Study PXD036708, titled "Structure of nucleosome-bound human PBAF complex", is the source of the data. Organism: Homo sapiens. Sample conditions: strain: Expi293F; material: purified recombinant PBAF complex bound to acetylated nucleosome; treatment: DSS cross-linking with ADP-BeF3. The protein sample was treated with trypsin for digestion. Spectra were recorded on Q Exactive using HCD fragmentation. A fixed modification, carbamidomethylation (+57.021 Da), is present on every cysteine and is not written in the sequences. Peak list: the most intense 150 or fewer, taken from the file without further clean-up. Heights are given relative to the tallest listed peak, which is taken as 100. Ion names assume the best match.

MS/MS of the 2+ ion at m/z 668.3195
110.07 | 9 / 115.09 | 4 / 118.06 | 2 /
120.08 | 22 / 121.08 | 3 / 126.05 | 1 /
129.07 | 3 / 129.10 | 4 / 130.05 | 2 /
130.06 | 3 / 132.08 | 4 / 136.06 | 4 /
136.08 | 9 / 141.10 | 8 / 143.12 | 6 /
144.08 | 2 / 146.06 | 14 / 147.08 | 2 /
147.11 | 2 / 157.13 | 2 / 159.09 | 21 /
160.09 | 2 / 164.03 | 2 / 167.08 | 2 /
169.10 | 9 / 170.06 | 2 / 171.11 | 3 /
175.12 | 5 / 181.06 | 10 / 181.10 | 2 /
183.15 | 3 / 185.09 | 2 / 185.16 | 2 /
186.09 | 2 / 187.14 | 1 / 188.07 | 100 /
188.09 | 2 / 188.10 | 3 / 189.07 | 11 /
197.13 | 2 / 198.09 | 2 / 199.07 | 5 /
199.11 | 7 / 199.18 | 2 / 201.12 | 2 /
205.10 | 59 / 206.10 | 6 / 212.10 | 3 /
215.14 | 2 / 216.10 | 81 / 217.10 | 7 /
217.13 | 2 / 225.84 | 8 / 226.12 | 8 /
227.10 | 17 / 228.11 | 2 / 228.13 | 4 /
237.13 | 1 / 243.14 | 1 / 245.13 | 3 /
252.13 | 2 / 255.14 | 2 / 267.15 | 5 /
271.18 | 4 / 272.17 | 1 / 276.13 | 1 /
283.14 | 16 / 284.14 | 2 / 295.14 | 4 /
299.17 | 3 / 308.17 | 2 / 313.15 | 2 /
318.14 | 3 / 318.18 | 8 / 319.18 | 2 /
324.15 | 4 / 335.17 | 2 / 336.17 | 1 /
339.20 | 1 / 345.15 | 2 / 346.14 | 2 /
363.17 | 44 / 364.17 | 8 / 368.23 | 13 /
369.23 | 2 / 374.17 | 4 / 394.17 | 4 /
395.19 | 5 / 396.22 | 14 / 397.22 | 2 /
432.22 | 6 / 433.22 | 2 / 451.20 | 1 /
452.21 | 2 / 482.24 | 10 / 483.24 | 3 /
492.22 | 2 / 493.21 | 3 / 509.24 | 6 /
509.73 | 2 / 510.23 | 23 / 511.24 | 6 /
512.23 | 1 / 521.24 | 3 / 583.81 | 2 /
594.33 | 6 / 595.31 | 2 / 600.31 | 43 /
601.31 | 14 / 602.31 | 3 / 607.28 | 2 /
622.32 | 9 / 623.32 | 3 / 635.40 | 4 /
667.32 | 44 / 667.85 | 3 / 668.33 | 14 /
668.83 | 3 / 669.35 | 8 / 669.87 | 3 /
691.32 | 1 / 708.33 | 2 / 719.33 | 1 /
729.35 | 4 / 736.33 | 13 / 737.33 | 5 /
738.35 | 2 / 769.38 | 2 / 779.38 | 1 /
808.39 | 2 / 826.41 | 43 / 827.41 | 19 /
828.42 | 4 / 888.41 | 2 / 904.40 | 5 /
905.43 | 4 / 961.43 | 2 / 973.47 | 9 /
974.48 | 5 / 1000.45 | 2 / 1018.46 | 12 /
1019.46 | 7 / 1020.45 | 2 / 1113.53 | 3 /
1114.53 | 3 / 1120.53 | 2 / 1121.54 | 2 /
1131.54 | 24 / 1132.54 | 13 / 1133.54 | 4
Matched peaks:
- y1 +W, 205.10
- y2 +L, 318.18
- y4 +GG, 432.22
- y6 +PA, 600.31
- y7 +E, 729.35
- y8 +P, 826.41
- y9 +F, 973.47
- y10 +F, 1120.53
- b2 +SQ, 216.10
- b3 +F, 363.17
- b4 +F, 510.23
- b5 +P, 607.28
- b6 +E, 736.33
- b9 +PAG, 961.43
- b10 +G, 1018.46
- b11 +L, 1131.54
- y8-H2O, 808.39
- b2-H2O, 198.09
- b2-NH3, 199.07
- b3-H2O, 345.15
- b3-NH3, 346.14
- b4-H2O, 492.22
- b4-NH3, 493.21
- b10-H2O, 1000.45
- b11-H2O, 1113.53
- a2, 188.10
- a3, 335.17
- a4, 482.24
- a6, 708.33
- int AG, 129.07
- int PA-CO, 141.10
- int GL-CO, 143.12
- int PA, 169.10
- int GL, 171.11
- int AGG, 186.09
- int PE-CO, 199.11
- int FP-CO, 217.13
- int PAG, 226.12
- int PE, 227.10
- int GGL, 228.13
- int FP, 245.13
- int FF-CO, 267.15
- int QF, 276.13
- int PAGG, 283.14
- int FF, 295.14
- int AGGL, 299.17
- int PEP, 324.15
- int FPE, 374.17
- int PEPA, 395.19
- int PAGGL, 396.22
- int PEPAG, 452.21
- int PEPAGG, 509.24
- int FFPE, 521.24
- imm(F), 120.08
- imm(W), 159.09
- imm(F)+i, 121.08
- imm(W)+i, 160.09
- y1+i, 206.10
- b2+i, 217.10
- int PE+i, 228.11
- int PAGG+i, 284.14
- y2+i, 319.18
- b3+i, 364.17
- int PAGGL+i, 397.22
- y4+i, 433.22
- a4+i, 483.24
- b4+i, 511.24
- y6+i, 601.31
- y6+2i, 602.31
- b6+i, 737.33
- y8+i, 827.41
- y8+2i, 828.42
- y9+i, 974.48
- b10+i, 1019.46
- b11-H2O+i, 1114.53
- y10+i, 1121.54
- b11+i, 1132.54
- b11+2i, 1133.54
Shortlist: {"SQFFPEPAGGLW": "99%"}
Molecular formula: C65H86N14O17; Calculated mass: 1334.6295 Da; Precursor error: -3.8 ppm; Explained intensity: 65%; Protein: Chromatin-remodeling ATPase INO80 (INO80, Q9ULG1); Species: Homo sapiens; Precursor neutral mass: 1334.624 Da; Residues the ladder does not order: S1-Q2, P7-A8